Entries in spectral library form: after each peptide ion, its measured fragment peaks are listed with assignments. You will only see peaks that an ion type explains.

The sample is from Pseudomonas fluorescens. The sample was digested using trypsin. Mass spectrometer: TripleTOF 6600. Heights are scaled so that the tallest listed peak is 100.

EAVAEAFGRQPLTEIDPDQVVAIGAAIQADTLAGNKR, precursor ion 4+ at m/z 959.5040
<pre>
86.097 [24] "Imm-L/I"
201.089 [15] "b2"
300.157 [10] "b3"
669.347 [11] "internal PLTEID"
759.447 [24] "y7"
785.446 [24] "y16²⁺"
834.976 [14] "y17²⁺"
931.467 [16] "b9"
1056.551 [16] "y10-NH3"
1059.521 [42] "b10"
1073.580 [29] "y10"
1112.595 [24] "y32³⁺"
1186.663 [17] "y11"
1257.702 [15] "y12"
1269.672 [11] "b12"
1328.721 [14] "y13"
1370.684 [10] "b13"
1385.749 [77] "y14"
1569.869 [30] "y16"
1727.859 [13] "b16"
2108.157 [100] "y21"
2223.186 [99] "y22"
2336.241 [20] "y23"
2566.365 [13] "y25"
</pre>
Match confidence: 85%
Runners-up: EAVAQAFGREPLTEIDPDQVVAIGAAIQADTLAGNKR (15%)

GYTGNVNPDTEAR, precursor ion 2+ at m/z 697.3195
<pre>
193.097 [2] "a2"
476.181 [5] "b5-NH3"
575.252 [6] "b6-NH3"
592.271 [9] "b6"
688.322 [100] "y6"
688.808 [3] "prec-NH3²⁺"
706.312 [7] "b7"
802.369 [81] "y7"
901.434 [20] "y8"
1015.485 [7] "y9"
1072.500 [20] "y10"
1173.550 [8] "y11"
</pre>
Match confidence: 99%

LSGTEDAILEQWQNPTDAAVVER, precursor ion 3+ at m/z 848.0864
<pre>
86.097 [18] "Imm-L/I"
159.090 [8] "Imm-W"
644.366 [15] "y6"
674.297 [8] "b7"
759.390 [13] "y7"
769.364 [8] "b8-H2O"
787.383 [34] "b8"
860.448 [12] "y8"
900.459 [7] "b9"
939.487 [5] "y9-H2O"
957.500 [100] "y9"
1029.511 [10] "b10"
1071.540 [59] "y10"
1157.555 [11] "b11"
1199.612 [11] "y11"
1585.770 [6] "b14"
1755.877 [5] "y15"
</pre>
Match confidence: 99%

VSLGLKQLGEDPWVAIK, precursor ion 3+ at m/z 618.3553
<pre>
86.096 [8] "Imm-L/I"
129.101 [2] "y1-H2O"
147.113 [2] "y1"
187.108 [3] "b2"
201.125 [1] "internal SL"
258.147 [1] "internal SLG"
282.176 [1] "b3-H2O"
331.234 [2] "y3"
357.223 [3] "y6²⁺"
612.360 [4] "prec-H2O³⁺"
616.379 [1] "y5"
713.435 [26] "y6"
726.449 [3] "b7"
828.458 [9] "y7"
896.555 [7] "b9"
957.507 [3] "y8"
1014.521 [8] "y9"
1025.605 [1] "b10"
1127.604 [4] "y10"
1140.633 [4] "b11"
1553.875 [7] "y14"
1666.944 [19] "y15"
1753.986 [8] "y16"
1853.056 [100] "prec"
</pre>
Match confidence: 99%